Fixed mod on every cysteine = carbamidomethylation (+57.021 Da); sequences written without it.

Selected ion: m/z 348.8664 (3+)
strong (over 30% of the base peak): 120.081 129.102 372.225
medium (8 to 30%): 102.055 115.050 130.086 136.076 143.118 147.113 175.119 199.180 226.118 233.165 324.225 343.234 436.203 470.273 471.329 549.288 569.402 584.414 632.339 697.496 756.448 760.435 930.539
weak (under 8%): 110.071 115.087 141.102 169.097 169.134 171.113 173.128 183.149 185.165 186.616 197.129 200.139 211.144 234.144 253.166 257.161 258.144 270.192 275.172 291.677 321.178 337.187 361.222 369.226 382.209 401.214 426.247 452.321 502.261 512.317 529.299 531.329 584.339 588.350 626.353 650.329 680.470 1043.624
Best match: GGGIKPYPQK
How sure: confident
Chemical formula: C48H77N13O13; Bonds covered: 6 of 9; Precursor neutral mass: 1043.577 Da; Order taken from the database: G3-I4, P6-Y7
Peak annotations: 147.113 y1 +K | 275.172 y2 +Q | 372.225 y3 +P | 186.616 y3++ | 632.339 y5 +PY | 760.435 y6 +K | 930.539 y8 +GI | 115.050 b2 +GG | 337.187 b7++ | 129.102 y1-H2O | 130.086 y1-NH3 | 257.161 y2-H2O | 258.144 y2-NH3 | 136.076 immonium Y

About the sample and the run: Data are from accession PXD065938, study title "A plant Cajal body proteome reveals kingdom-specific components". Derived from Nicotiana benthamiana. Conditions of this sample: material: leaf nuclear fractions and isolated Cajal bodies; extract: fluorescence-activated sorted nuclei and particles, crosslink reversed; method: label-free, Orbitrap Exploris 480, top20 HCD; pooled peak list. Peptides were produced with trypsin as the protease. Peaks come from MaxQuant's processed lists, in which most multiply charged fragments are given as 1+.